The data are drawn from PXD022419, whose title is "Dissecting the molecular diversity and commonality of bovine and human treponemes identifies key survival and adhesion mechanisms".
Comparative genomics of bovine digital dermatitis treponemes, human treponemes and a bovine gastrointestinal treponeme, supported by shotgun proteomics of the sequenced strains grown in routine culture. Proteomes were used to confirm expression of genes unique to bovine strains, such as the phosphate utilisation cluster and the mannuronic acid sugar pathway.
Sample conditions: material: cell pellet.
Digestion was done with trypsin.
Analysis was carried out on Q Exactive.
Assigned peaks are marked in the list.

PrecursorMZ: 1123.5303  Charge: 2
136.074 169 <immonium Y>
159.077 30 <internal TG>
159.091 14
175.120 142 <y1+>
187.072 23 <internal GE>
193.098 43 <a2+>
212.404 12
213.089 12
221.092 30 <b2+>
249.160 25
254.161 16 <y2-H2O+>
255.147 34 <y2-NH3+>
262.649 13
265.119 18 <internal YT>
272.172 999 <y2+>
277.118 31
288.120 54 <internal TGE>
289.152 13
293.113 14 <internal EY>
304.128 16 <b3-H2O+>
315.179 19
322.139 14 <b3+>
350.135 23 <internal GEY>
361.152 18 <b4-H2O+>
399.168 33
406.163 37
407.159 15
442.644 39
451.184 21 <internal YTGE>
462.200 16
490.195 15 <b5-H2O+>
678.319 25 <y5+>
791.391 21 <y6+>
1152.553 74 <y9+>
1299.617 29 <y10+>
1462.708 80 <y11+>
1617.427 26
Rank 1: GYTGEYIYFFDVLYQDPR [confident]
PTMs: none
Error: +4.1 ppm
Explained intensity: 86%
Cleavages seen: 9 of 17
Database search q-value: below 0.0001
Precursor neutral mass: 2245.046 Da